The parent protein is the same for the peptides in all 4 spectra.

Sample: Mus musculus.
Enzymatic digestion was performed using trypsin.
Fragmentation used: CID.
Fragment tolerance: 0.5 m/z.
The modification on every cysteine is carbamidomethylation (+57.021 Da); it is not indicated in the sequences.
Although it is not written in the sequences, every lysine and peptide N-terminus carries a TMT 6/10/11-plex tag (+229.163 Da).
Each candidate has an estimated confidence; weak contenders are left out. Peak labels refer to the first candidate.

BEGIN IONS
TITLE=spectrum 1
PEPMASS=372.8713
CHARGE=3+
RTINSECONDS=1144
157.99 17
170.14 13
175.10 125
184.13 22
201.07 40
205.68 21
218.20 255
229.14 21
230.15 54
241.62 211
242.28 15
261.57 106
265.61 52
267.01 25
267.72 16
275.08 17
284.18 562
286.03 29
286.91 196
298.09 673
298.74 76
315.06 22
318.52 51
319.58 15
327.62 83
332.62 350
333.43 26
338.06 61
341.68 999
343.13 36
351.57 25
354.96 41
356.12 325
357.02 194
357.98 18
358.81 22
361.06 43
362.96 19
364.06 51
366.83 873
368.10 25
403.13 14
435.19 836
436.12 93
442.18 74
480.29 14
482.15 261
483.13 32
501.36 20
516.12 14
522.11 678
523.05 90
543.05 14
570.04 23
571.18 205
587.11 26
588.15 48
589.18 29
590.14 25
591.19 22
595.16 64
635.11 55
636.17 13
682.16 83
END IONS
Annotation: 175.10 y1 | 338.06 y2 | 435.19 y3 | 218.20 y3 2+ | 522.11 y4 | 261.57 y4 2+ | 635.11 y5 | 482.15 b2 | 241.62 b2 2+ | 595.16 b3 | 298.09 b3 2+ | 682.16 b4 | 341.68 b4 2+ | 332.62 b4-H2O 2+ | 366.83 parent-H2O 3+ | 436.12 y3 iso1 | 483.13 b2 iso1 | 523.05 y4 iso1 | 636.17 y5 iso1
Suggested sequence: HDLSPYR (firm)

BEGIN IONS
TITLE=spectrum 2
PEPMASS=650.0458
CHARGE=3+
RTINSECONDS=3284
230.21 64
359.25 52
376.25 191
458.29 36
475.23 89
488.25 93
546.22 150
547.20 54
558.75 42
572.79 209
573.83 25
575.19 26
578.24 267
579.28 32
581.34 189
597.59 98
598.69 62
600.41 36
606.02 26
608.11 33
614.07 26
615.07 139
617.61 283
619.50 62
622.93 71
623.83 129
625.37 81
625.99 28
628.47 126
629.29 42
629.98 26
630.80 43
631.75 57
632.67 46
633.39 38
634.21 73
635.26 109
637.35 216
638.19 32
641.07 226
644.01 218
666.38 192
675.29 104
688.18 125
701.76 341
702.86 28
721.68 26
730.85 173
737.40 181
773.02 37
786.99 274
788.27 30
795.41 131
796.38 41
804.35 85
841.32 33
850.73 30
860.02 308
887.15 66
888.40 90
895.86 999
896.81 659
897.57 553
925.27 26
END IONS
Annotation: 376.25 y1 | 475.23 y2 | 546.22 y3 | 675.29 y4 | 804.35 y5 | 581.34 y6 2+ | 630.80 y7 2+ | 666.38 y8 2+ | 730.85 y9 2+ | 795.41 y10 2+ | 488.25 b2 | 688.18 b4 | 637.35 b7 2+ | 701.76 b8 2+ | 737.40 b9 2+ | 628.47 b7-H2O 2+ | 644.01 parent-H2O 3+ | 547.20 y3 iso1
Suggested sequence: EEEAVKEEAVK (firm)

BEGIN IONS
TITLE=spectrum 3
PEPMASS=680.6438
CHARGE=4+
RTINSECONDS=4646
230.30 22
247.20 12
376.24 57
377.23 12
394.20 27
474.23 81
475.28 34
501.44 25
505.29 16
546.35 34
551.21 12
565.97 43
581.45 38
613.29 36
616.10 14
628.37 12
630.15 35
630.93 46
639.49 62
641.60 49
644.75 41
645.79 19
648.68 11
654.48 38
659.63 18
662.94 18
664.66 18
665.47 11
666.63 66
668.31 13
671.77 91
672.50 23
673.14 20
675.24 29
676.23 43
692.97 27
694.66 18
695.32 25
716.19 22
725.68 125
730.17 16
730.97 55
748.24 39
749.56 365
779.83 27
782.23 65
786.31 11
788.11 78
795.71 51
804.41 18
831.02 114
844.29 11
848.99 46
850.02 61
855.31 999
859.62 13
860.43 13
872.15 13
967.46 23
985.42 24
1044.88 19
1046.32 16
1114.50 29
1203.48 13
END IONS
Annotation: 376.24 y1 | 546.35 y3 | 675.24 y4 | 581.45 y6 2+ | 666.63 y8 2+ | 795.71 y10 2+ | 474.23 b2 | 501.44 b5 2+ | 565.97 b6 2+ | 779.83 b10 2+ | 725.68 b13 3+ | 749.56 y14 3+ or b14 3+ | 377.23 y1 iso1
Suggested sequence: EDAVKEEEAVKEEAVK (firm)

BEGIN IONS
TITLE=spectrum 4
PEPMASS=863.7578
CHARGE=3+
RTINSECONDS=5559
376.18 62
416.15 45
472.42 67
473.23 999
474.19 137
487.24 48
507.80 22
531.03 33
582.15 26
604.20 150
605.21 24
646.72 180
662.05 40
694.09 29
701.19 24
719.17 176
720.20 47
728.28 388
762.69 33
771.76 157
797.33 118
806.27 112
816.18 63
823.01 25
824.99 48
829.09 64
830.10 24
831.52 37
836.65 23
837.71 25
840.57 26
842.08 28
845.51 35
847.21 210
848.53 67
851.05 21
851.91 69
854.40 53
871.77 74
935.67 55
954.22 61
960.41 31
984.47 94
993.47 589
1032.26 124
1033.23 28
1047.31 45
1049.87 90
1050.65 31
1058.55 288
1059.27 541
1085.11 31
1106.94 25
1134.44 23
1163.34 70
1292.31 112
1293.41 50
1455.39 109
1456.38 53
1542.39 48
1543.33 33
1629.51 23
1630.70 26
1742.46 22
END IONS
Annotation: 376.18 y1 | 473.23 y2 | 604.20 y3 | 719.17 y4 | 847.21 y5 | 960.41 y6 | 1047.31 y7 | 1134.44 y8 | 416.15 b2 | 487.24 b3 | 816.18 b6 | 1032.26 b8 | 1163.34 b9 | 582.15 b9 2+ | 1292.31 b10 | 646.72 b10 2+ | 1455.39 b11 | 728.28 b11 2+ | 1542.39 b12 | 771.76 b12 2+ | 1629.51 b13 | 1742.46 b14 | 871.77 b14 2+ | 935.67 b15 2+ | 993.47 b16 2+ | 1059.27 b17 2+ | 701.19 y4-H2O | 762.69 b12-H2O 2+ | 806.27 b13-H2O 2+ | 984.47 b16-H2O 2+ | 1049.87 b17-H2O 2+ | 474.19 y2 iso1 | 605.21 y3 iso1 | 720.20 y4 iso1 | 1033.23 b8 iso1 | 1293.41 b10 iso1 | 1456.38 b11 iso1 | 1543.33 b12 iso1 | 1630.70 b13 iso1
Suggested sequence: SVASNQSEMEYSSLQDMPK (firm)

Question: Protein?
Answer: Cell cycle and apoptosis regulator protein 2 (Ccar2, Q8VDP4).

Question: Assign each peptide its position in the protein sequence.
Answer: HDLSPYR (219-225), EDAVKEEEAVKEEAVK (580-595), EEEAVKEEAVK (585-595), SVASNQSEMEYSSLQDMPK (674-692).

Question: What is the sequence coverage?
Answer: 42 of its 922 residues (5%).